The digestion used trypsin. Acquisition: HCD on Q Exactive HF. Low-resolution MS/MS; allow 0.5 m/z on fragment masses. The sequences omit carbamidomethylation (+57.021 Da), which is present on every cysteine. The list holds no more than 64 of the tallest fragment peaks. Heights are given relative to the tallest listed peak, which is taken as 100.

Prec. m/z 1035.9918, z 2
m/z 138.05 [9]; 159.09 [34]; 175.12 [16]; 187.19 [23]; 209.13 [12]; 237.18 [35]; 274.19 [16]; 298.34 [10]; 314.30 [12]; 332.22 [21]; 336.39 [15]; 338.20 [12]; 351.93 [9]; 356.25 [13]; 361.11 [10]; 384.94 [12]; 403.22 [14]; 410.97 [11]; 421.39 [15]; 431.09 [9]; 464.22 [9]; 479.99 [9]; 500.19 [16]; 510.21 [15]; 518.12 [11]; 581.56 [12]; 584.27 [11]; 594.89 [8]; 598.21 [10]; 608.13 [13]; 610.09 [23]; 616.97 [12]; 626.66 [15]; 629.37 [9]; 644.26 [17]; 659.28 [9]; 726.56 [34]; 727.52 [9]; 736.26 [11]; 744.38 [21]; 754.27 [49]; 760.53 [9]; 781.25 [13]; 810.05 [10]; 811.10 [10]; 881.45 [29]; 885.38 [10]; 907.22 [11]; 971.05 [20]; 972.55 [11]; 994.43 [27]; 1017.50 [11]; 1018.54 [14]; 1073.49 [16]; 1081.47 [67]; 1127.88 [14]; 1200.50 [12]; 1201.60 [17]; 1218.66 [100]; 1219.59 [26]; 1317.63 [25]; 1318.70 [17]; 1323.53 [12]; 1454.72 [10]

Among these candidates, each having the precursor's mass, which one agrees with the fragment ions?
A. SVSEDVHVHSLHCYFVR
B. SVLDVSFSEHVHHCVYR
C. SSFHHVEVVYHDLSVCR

Option A.

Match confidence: 99%
Peaks accounted for: 175.12 (y1) | 421.39 (y3) | 584.27 (y4) | 744.38 (y5) | 881.45 (y6) | 994.43 (y7) | 1081.47 (y8) | 1218.66 (y9) | 610.09 (y9++) | 1317.63 (y10) | 659.28 (y10++) | 1454.72 (y11) | 187.19 (b2) | 403.22 (b4) | 518.12 (b5) | 754.27 (b7) | 1201.60 (y9-NH3) | 500.19 (b5-H2O) | 736.26 (b7-H2O) | 972.55 (b9-H2O) | 159.09 (a2) | 274.19 (b3 or y2) | 1219.59 (y9 isotope) | 1318.70 (y10 isotope)